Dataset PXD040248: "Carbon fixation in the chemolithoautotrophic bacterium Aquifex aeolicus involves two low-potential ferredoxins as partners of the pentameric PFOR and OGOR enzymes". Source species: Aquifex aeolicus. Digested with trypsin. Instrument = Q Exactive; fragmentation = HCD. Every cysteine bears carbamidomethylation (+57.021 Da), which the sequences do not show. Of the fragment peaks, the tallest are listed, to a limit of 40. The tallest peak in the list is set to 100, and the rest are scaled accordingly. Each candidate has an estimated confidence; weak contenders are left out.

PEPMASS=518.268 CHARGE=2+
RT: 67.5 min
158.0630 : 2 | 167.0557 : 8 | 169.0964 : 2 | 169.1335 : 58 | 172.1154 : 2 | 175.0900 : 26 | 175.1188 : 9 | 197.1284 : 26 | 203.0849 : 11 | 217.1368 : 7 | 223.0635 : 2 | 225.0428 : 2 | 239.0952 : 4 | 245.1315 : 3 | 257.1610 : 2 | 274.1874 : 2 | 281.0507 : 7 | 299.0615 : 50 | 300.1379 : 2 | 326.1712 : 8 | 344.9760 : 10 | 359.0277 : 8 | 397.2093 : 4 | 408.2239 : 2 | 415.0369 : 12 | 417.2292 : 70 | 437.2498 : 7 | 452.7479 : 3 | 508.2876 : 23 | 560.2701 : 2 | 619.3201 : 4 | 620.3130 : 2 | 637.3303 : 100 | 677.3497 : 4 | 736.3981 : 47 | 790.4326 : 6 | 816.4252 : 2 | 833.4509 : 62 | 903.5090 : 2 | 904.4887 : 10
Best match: MAPVEAYVR, probability 0.99
Elemental formula: C46H74N12O13S
Calculated mass: 1034.5219 Da
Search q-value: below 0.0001
From protein: Ferredoxin oxidoreductase gamma subunit (forG2, O67231)
Neutral mass: 1034.521 Da
Order taken from the database: none
Annotated peaks:
158.0630 : 2 (?) | 167.0557 : 8 (?) | 169.0964 : 2 (int(AP)) | 169.1335 : 58 (int(PV-CO)) | 172.1154 : 2 (?) | 175.0900 : 26 (a2) | 175.1188 : 9 (y1) | 197.1284 : 26 (int(PV)) | 203.0849 : 11 (b2) | 217.1368 : 7 (?) | 223.0635 : 2 (?) | 225.0428 : 2 (?) | 239.0952 : 4 (?) | 245.1315 : 3 (?) | 257.1610 : 2 (y2-NH3) | 274.1874 : 2 (y2) | 281.0507 : 7 (?) | 299.0615 : 50 (?) | 300.1379 : 2 (b3) | 326.1712 : 8 (int(PVE)) | 344.9760 : 10 (?) | 359.0277 : 8 (?) | 397.2093 : 4 (int(APVE)) | 408.2239 : 2 (y7-H2O^2+) | 415.0369 : 12 (?) | 417.2292 : 70 (y7^2+) | 437.2498 : 7 (y3) | 452.7479 : 3 (y8^2+) | 508.2876 : 23 (y4) | 560.2701 : 2 (int(PVEAY)) | 619.3201 : 4 (y5-H2O) | 620.3130 : 2 (?) | 637.3303 : 100 (y5) | 677.3497 : 4 (?) | 736.3981 : 47 (y6) | 790.4326 : 6 (?) | 816.4252 : 2 (y7-NH3) | 833.4509 : 62 (y7) | 903.5090 : 2 (?) | 904.4887 : 10 (y8)